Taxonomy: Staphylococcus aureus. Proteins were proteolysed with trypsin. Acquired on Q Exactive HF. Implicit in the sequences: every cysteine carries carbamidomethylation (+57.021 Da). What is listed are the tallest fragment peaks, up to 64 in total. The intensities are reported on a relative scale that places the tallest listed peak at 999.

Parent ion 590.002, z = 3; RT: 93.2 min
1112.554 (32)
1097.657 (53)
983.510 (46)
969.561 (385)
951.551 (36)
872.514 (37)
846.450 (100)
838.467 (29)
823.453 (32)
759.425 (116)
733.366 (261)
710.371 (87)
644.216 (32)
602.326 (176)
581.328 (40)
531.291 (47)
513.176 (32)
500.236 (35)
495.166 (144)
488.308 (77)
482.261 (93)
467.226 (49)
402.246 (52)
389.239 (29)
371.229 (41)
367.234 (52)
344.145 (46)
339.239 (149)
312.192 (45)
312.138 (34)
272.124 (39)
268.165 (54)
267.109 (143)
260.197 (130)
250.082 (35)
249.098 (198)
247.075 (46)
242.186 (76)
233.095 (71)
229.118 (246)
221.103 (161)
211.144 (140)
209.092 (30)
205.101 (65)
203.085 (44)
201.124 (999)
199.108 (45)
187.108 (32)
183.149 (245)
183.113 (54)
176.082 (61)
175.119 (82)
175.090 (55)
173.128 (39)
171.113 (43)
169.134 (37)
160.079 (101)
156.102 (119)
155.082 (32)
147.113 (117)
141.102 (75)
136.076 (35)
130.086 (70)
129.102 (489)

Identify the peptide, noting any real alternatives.
DIMTPLKPIGVDVEIK [firm]

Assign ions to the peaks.
* 129.102 = y1-H2O
* 130.086 = y1-NH3
* 147.113 = y1
* 201.124 = a2
* 229.118 = b2
* 242.186 = y2-H2O
* 260.197 = y2
* 268.165 = int. PIG
* 272.124 = int. GVD
* 312.192 = int. TPL
* 339.239 = int. PLK
* 344.145 = int. DVE
* 367.234 = int. PIGV
* 371.229 = y3-H2O
* 389.239 = y3
* 482.261 = int. PIGVD
* 488.308 = y4
* 581.328 = int. PIGVDV
* 759.425 = y7
* 872.514 = y8
* 951.551 = y9-H2O
* 969.561 = y9
* 1097.657 = y10
Likely interfering peptide: EHMDMPGLHSLEHLMAENIR, 4+, precursor 590.78. Ions: y1 175.119, b2 267.109, y3 402.246, b4 513.176, y4 531.291, y5 602.326, b5 644.216, y6 733.366, y7 846.450, y8 983.510, y9 1112.554